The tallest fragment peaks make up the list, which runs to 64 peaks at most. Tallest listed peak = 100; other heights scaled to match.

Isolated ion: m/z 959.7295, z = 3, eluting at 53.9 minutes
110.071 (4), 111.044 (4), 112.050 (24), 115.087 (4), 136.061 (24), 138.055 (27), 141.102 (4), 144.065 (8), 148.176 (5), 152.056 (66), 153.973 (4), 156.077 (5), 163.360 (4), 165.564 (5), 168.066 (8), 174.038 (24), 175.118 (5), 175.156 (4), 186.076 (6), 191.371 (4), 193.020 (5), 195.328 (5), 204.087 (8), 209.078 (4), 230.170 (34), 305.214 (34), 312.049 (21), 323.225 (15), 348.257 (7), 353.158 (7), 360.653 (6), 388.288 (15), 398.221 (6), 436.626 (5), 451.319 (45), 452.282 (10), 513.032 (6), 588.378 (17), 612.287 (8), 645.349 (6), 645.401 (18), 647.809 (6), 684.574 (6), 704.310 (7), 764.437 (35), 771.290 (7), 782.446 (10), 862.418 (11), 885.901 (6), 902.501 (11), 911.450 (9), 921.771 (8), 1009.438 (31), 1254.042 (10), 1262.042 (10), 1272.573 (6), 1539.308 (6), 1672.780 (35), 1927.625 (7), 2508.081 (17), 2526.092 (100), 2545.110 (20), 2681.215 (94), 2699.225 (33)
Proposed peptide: [TMTpro]-FS[Phospho]DEEDGRDS[Phospho]DEEGAEGHK[TMTpro]
ID confidence: very likely
PTMs: a TMTpro tag on the N-terminus, phosphorylation on S2, phosphorylation on S10 and a TMTpro tag on K19
Elemental formula: C99[13C]14H173N27[15N]4O52P2
Matched intensity: 20%
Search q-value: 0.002
From protein: Protein PRRC2A (Prrc2a, Q7TSC1)
Residues: 341-359
Neutral mass: 2876.167 Da
Peak annotations: 451.319 [y1], 1672.780 [y13-98], 305.214 [whole tag], 1009.438 [b6-98], 645.401 [y3], 588.378 [y2], 902.501 [y6], 452.282 [b1], 110.071 [Imm-H]

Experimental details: The origin of the sample is Mus musculus. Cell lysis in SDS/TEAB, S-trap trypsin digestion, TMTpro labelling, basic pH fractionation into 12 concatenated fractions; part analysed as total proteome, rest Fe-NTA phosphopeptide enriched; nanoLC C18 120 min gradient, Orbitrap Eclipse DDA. Protease: trypsin.